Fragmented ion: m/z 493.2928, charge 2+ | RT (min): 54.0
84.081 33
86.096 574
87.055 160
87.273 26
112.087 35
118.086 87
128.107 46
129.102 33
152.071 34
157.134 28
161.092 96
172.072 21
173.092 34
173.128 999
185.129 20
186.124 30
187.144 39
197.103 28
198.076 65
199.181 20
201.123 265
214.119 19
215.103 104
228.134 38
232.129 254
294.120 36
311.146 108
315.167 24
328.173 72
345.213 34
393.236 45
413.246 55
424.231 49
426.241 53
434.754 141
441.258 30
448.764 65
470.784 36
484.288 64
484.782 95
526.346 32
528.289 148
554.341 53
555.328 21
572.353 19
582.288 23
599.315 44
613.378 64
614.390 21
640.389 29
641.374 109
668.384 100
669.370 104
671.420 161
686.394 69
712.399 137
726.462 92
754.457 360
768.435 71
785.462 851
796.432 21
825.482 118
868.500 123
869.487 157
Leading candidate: SLNGRIINV, 0.99
Mods: none
Theoretical neutral mass: 984.5716 Da
Backbone bonds with an ion: 6 of 8
Source protein: Meiosis-specific with OB domain-containing protein (MEIOB, Q8N635)
Position in protein: 162-170
Precursor neutral mass: 984.571 Da
Stretches of unproven order: S1-L2, G4-R5
Annotation: imm L/I 86.096; imm N 87.055; imm R-NH3 112.087; y1+ 118.086; int NG 172.072; a2+ 173.128; b2+ 201.123; y2-H2O+ 214.119; y2-NH3+ 215.103; int LN 228.134; y2+ 232.129; b3+ 315.167; int NGR 328.173; y3+ 345.213; y7++ 393.236; b8-NH3++ 426.241; b8++ 434.754; int LNGR 441.258; p-H2O++ 484.288; p-NH3++ 484.782; b5+ 528.289; a6+ 613.378; b6+ 641.374; y6+ 671.420; a7+ 726.462; b7+ 754.457; y7-NH3+ 768.435; y7+ 785.462; b8+ 868.500

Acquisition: The sample was prepared from Homo sapiens. Sample conditions: run type: fraction series; strain: SK-N-MC expressing HLA-A*02:01; material: cells; health: Ewing sarcoma; treatment: interferon gamma; dose: 100 IU/mL; time: 24 h; extract: HLA class I peptides (bb7.2 immunoprecipitation); fraction: 9. Data were acquired on peptides that had not been treated with a protease. The peptide ions were fragmented by HCD; the mass spectrometer was Orbitrap Fusion.